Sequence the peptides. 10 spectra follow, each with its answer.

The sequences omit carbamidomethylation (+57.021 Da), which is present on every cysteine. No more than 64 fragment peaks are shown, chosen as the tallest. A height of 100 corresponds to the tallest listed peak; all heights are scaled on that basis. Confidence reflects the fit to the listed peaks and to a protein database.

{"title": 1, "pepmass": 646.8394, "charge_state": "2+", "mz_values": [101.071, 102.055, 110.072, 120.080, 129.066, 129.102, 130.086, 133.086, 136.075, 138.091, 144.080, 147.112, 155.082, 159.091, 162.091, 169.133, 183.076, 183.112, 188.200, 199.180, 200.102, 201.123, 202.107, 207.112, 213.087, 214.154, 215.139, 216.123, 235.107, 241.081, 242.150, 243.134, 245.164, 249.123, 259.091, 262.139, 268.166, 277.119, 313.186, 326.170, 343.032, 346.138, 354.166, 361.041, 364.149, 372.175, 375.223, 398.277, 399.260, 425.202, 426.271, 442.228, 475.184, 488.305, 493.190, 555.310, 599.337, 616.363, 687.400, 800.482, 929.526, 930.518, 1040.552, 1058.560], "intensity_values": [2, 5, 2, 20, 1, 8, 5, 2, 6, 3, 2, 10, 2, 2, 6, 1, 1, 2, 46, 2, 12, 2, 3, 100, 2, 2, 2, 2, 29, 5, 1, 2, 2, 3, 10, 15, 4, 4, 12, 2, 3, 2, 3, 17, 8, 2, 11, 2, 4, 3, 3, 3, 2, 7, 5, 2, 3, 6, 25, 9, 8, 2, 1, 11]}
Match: SFEEIAQIIDK
Posterior probability: 0.99
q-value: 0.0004
Peak labels: 101.071 (immonium Q); 102.055 (immonium E); 120.080 (immonium F); 129.102 (y1-H2O); 130.086 (y1-NH3); 147.112 (y1); 200.102 (internal-AQ); 207.112 (a2); 214.154 (internal-QI-CO); 215.139 (internal-EI-CO); 235.107 (b2); 241.081 (internal-EE-H2O); 242.150 (internal-QI); 243.134 (internal-EI); 249.123 (internal-FE-CO); 259.091 (internal-EE); 262.139 (y2); 277.119 (internal-FE); 313.186 (internal-IAQ); 346.138 (b3-H2O); 354.166 (internal-EEI-H2O); 364.149 (b3); 372.175 (internal-EEI); 375.223 (y3); 426.271 (internal-IAQI); 442.228 (internal-EIAQ); 475.184 (b4-H2O); 488.305 (y4); 493.190 (b4); 599.337 (y5-NH3); 616.363 (y5); 687.400 (y6); 800.482 (y7); 929.526 (y8); 1040.552 (y9-H2O); 1058.560 (y9)

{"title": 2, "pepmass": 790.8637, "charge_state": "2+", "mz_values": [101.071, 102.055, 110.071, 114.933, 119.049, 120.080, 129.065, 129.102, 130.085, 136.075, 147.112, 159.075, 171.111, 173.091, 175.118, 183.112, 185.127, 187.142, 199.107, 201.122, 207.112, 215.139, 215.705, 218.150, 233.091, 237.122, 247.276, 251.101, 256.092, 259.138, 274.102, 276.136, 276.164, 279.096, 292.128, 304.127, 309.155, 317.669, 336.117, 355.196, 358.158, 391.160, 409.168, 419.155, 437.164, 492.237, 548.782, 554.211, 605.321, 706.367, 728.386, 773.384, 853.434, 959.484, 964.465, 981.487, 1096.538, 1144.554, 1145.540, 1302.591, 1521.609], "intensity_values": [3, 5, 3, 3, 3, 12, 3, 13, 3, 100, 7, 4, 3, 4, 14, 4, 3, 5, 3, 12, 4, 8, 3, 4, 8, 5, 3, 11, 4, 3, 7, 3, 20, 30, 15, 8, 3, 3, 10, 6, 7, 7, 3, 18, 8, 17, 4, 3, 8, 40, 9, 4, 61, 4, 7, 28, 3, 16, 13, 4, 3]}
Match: YDGTYQFTLSETR
Posterior probability: 0.99
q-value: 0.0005
Peak labels: 101.071 (immonium Q); 102.055 (immonium E); 120.080 (immonium F); 136.075 (immonium Y); 159.075 (internal-GT); 175.118 (y1); 183.112 (internal-LS-H2O); 187.142 (internal-TL-CO); 201.122 (internal-LS); 215.139 (internal-TL); 251.101 (a2); 256.092 (internal-DGT-H2O); 259.138 (y2-NH3); 274.102 (internal-DGT); 276.164 (y2); 279.096 (b2); 292.128 (internal-YQ); 336.117 (b3); 409.168 (a4); 419.155 (b4-H2O); 437.164 (b4); 492.237 (y4); 605.321 (y5); 706.367 (y6); 853.434 (y7); 964.465 (y8-NH3); 981.487 (y8); 1144.554 (y9)

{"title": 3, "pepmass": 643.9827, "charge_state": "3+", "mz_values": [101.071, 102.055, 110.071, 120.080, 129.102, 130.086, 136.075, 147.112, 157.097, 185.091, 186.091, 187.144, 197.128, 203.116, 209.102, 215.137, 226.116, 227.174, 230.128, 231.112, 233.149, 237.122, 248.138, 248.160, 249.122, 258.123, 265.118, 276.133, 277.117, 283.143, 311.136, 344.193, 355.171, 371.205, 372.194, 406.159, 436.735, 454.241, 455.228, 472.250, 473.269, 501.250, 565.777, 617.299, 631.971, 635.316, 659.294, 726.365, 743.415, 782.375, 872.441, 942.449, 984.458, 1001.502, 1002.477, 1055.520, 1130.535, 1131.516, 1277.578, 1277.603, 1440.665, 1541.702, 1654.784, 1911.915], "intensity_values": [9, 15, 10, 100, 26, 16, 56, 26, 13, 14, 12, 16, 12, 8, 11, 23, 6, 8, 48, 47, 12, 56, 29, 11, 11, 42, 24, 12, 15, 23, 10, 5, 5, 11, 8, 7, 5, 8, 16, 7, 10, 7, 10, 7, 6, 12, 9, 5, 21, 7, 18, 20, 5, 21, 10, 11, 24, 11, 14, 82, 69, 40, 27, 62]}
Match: QFITYFEEENRPQTK
Posterior probability: 0.99
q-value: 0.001
Peak labels: 101.071 (a1); 102.055 (immonium E); 120.080 (immonium F); 129.102 (y1-H2O); 130.086 (y1-NH3); 136.075 (immonium Y); 147.112 (y1); 187.144 (internal-IT-CO); 197.128 (internal-IT-H2O); 215.137 (internal-IT); 226.116 (internal-PQ); 237.122 (internal-TY-CO); 248.138 (a2); 248.160 (y2); 249.122 (internal-FE-CO); 258.123 (b2-H2O); 265.118 (internal-TY); 276.133 (b2); 277.117 (internal-FE); 283.143 (internal-YF-CO); 311.136 (internal-YF); 371.205 (b3-H2O); 372.194 (b3-NH3); 406.159 (internal-FEE); 436.735 (y7^2+); 472.250 (b4-H2O); 473.269 (y4); 501.250 (y8^2+); 565.777 (y9^2+); 635.316 (b5-H2O); 743.415 (y6); 782.375 (b6-H2O); 872.441 (y7); 984.458 (y8-NH3); 1001.502 (y8); 1130.535 (y9); 1277.603 (y10); 1440.665 (y11); 1541.702 (y12); 1654.784 (y13)

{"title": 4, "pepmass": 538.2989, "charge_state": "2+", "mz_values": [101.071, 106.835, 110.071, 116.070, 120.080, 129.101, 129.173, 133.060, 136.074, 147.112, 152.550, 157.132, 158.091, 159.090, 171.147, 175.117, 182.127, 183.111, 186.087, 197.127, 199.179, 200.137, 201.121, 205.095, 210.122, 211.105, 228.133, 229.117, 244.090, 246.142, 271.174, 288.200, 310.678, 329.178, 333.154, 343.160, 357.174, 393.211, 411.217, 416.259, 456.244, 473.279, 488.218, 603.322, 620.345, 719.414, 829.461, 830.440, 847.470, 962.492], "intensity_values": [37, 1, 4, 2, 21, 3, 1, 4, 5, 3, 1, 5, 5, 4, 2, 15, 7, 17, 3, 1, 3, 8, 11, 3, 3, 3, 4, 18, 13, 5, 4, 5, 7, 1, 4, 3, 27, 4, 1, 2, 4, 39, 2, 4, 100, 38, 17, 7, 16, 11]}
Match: LDQVFGQLR
Posterior probability: 0.99
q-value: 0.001
Peak labels: 101.071 (immonium Q); 120.080 (immonium F); 158.091 (y1-NH3); 175.117 (y1); 186.087 (internal-GQ); 200.137 (internal-QV-CO); 201.121 (a2); 205.095 (internal-FG); 211.105 (b2-H2O); 228.133 (internal-QV); 229.117 (b2); 244.090 (internal-DQ); 271.174 (y2-NH3); 288.200 (y2); 310.678 (y5^2+); 329.178 (a3); 333.154 (internal-FGQ); 343.160 (internal-DQV); 357.174 (b3); 416.259 (y3); 456.244 (b4); 473.279 (y4); 603.322 (y5-NH3); 620.345 (y5); 719.414 (y6); 830.440 (y7-NH3); 847.470 (y7); 962.492 (y8)

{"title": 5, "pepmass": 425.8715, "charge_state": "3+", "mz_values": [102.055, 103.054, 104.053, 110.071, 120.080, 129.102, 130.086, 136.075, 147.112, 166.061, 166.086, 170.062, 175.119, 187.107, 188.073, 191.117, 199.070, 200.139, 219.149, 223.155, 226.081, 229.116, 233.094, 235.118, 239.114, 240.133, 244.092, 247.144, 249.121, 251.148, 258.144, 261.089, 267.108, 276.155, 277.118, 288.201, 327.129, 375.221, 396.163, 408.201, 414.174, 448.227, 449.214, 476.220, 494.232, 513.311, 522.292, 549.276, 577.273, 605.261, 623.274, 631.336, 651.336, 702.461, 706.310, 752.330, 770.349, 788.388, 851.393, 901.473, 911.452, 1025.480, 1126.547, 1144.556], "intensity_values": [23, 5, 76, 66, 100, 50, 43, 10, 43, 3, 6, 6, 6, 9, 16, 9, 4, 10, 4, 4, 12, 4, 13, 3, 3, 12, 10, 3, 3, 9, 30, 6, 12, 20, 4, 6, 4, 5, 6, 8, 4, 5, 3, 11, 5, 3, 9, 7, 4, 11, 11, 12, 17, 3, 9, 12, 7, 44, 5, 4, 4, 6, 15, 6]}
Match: MENLHEFVEK
Posterior probability: 0.99
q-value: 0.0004
Peak labels: 102.055 (immonium E); 104.053 (immonium M); 110.071 (immonium H); 120.080 (immonium F); 129.102 (y1-H2O); 130.086 (y1-NH3); 147.112 (y1); 219.149 (internal-FV-CO); 223.155 (internal-LH-CO); 226.081 (internal-EN-H2O); 229.116 (internal-VE); 233.094 (a2); 239.114 (internal-HE-CO); 244.092 (internal-EN); 247.144 (internal-FV); 249.121 (internal-EF-CO); 251.148 (internal-LH); 258.144 (y2-H2O); 261.089 (b2); 267.108 (internal-HE); 276.155 (y2); 277.118 (internal-EF); 375.221 (y3); 396.163 (internal-HEF-H2O); 414.174 (internal-HEF); 494.232 (internal-ENLH); 522.292 (y4); 651.336 (y5); 788.388 (y6); 901.473 (y7); 1126.547 (y9-H2O); 1144.556 (y9)

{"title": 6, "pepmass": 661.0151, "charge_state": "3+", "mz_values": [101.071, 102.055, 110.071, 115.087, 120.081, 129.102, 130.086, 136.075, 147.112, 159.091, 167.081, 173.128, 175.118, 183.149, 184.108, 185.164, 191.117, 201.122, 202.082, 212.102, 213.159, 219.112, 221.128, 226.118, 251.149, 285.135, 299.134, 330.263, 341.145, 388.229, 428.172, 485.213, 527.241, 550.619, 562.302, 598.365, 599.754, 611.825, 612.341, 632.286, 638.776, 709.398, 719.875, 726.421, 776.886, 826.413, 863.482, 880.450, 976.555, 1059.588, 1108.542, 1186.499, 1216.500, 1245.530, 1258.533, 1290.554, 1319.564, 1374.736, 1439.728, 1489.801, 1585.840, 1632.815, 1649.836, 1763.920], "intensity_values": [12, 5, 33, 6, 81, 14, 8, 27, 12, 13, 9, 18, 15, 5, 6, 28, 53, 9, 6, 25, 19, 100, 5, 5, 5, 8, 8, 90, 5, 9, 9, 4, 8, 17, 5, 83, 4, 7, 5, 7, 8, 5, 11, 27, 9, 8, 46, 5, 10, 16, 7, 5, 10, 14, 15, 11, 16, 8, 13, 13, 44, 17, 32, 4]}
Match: FALPNSEVM[Oxidation]IHQPLGGVR
Posterior probability: 0.99
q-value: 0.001
Peak labels: 101.071 (immonium Q); 102.055 (immonium E); 110.071 (immonium H); 120.081 (immonium F); 175.118 (y1); 184.108 (internal-PN-CO); 191.117 (a2); 202.082 (internal-NS); 212.102 (internal-PN); 219.112 (b2); 226.118 (internal-QP); 251.149 (internal-IH); 299.134 (internal-PNS); 388.229 (y4); 527.241 (internal-PNSEV); 550.619 (y15^3+); 562.302 (y10^2+); 598.365 (y6); 709.398 (y7-NH3); 719.875 (y13^2+); 726.421 (y7); 863.482 (y8); 1374.736 (y13-CH4SO); 1585.840 (y15-CH4SO); 1632.815 (b15-H2O); 1649.836 (y15)

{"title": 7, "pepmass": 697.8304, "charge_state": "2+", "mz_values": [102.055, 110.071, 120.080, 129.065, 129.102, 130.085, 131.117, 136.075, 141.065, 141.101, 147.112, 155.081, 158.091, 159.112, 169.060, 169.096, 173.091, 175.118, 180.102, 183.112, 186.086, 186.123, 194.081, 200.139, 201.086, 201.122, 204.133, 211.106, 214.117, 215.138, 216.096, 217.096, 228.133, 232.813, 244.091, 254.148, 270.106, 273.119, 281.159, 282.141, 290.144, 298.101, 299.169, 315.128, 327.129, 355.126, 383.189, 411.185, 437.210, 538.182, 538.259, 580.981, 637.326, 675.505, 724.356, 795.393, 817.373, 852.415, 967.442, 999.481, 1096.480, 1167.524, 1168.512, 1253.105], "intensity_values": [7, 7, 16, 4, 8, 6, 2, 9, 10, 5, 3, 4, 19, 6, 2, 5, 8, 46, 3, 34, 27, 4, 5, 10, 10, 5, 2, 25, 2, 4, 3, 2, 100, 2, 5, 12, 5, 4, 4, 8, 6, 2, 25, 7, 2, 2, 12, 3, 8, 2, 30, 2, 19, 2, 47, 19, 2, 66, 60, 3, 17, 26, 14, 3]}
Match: LNAEDGASVTFDR
Posterior probability: 0.99
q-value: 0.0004
Peak labels: 102.055 (immonium E); 120.080 (immonium F); 129.065 (internal-GA); 158.091 (y1-NH3); 173.091 (internal-AE-CO); 175.118 (y1); 183.112 (internal-VT-H2O); 186.086 (internal-NA); 200.139 (a2); 201.086 (internal-AE); 201.122 (internal-VT); 211.106 (b2-NH3); 216.096 (internal-GAS); 228.133 (b2); 244.091 (internal-DGA); 273.119 (y2-NH3); 281.159 (b3-H2O); 282.141 (b3-NH3); 290.144 (y2); 299.169 (b3); 315.128 (internal-NAE); 411.185 (b4-NH3); 437.210 (y3); 538.259 (y4); 637.326 (y5); 724.356 (y6); 795.393 (y7); 852.415 (y8); 967.442 (y9); 1096.480 (y10); 1167.524 (y11)

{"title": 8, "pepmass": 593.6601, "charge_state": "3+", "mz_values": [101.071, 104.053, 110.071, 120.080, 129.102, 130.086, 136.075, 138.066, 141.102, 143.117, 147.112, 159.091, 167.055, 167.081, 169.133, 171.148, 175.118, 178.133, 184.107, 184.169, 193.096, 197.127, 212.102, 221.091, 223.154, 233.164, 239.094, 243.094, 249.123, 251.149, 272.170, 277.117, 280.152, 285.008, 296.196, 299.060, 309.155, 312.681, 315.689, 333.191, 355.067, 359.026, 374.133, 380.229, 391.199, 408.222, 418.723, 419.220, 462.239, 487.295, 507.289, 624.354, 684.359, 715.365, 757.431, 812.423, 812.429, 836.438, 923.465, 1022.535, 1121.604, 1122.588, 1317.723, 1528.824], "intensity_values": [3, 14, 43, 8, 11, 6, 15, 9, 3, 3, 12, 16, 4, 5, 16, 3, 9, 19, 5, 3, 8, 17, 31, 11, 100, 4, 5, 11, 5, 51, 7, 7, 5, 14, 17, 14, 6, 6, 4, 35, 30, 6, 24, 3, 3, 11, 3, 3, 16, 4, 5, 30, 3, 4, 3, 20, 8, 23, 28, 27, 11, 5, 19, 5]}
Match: HIPNPVVVSPDHGGVVR
Posterior probability: 0.99
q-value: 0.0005
Peak labels: 110.071 (immonium H); 169.133 (internal-PV-CO); 175.118 (y1); 184.107 (internal-PN-CO); 197.127 (internal-PV); 212.102 (internal-PN); 223.154 (a2); 251.149 (b2); 280.152 (b5^2+); 296.196 (internal-PVV); 309.155 (internal-PNP); 312.681 (y6^2+); 408.222 (internal-PNPV); 418.723 (y8^2+); 462.239 (b4); 487.295 (y5); 507.289 (internal-PNPVV); 624.354 (y6); 757.431 (b7); 836.438 (y8); 923.465 (y9); 1022.535 (y10); 1121.604 (y11); 1317.723 (y13); 1528.824 (y15)

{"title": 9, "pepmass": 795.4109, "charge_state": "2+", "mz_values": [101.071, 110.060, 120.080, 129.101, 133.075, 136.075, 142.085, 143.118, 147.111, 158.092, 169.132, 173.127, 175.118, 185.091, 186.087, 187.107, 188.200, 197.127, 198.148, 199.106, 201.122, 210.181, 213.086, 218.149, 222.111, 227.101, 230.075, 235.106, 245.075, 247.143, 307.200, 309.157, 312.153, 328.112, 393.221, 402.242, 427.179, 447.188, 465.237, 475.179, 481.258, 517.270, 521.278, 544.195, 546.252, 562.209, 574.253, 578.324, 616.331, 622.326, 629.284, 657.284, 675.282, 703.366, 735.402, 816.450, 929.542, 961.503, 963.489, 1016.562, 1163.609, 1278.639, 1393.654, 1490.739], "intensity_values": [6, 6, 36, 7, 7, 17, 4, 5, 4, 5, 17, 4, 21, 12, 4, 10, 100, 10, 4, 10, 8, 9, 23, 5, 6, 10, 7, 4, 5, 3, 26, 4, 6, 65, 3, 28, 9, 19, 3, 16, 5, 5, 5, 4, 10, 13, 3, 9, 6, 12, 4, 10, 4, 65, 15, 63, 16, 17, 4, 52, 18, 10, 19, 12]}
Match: VPDDFSIISVDNIR
Posterior probability: 0.99
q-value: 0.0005
Peak labels: 120.080 (immonium F); 158.092 (y1-NH3); 169.132 (a2); 175.118 (y1); 197.127 (b2); 312.153 (b3); 328.112 (internal-PDD); 402.242 (y3); 427.179 (b4); 475.179 (internal-PDDF); 517.270 (y4); 546.252 (a5); 562.209 (internal-PDDFS); 574.253 (b5); 616.331 (y5); 703.366 (y6); 816.450 (y7); 929.542 (y8); 1016.562 (y9); 1490.739 (y13)

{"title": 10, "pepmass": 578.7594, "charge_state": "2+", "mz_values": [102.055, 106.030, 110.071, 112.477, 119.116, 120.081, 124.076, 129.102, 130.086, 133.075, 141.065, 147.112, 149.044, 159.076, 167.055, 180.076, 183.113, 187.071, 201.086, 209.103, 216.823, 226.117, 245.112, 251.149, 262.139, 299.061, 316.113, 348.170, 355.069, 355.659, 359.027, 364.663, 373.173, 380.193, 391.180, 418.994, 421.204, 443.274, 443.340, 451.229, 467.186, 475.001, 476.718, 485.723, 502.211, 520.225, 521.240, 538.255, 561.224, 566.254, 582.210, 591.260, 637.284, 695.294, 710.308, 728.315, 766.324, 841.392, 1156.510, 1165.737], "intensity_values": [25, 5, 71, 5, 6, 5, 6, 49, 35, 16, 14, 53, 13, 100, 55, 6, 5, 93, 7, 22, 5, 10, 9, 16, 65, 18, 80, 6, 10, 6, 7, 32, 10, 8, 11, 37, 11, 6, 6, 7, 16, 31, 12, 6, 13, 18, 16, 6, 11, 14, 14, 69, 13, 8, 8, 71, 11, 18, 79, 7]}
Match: DAELHAEEDK
Posterior probability: 0.99
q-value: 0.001
Peak labels: 102.055 (immonium E); 110.071 (immonium H); 129.102 (y1-H2O); 130.086 (y1-NH3); 147.112 (y1); 159.076 (a2); 187.071 (b2); 201.086 (internal-AE); 209.103 (internal-HA); 245.112 (y2-NH3); 251.149 (internal-LH); 262.139 (y2); 316.113 (b3); 355.659 (y6-H2O^2+); 364.663 (y6^2+); 373.173 (y3-H2O); 380.193 (internal-ELH); 391.180 (y3); 421.204 (y7^2+); 451.229 (internal-AELH); 467.186 (internal-HAEE); 476.718 (y8-H2O^2+); 485.723 (y8^2+); 502.211 (y4-H2O); 520.225 (y4); 521.240 (y9^2+); 566.254 (b5); 591.260 (y5); 637.284 (b6); 710.308 (y6-H2O); 728.315 (y6); 766.324 (b7); 841.392 (y7); 1156.510 (precursor)

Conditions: Digested with trypsin. The experiment used Q Exactive as its mass spectrometer. Charge deconvolution was applied to those fragments whose charge was readable.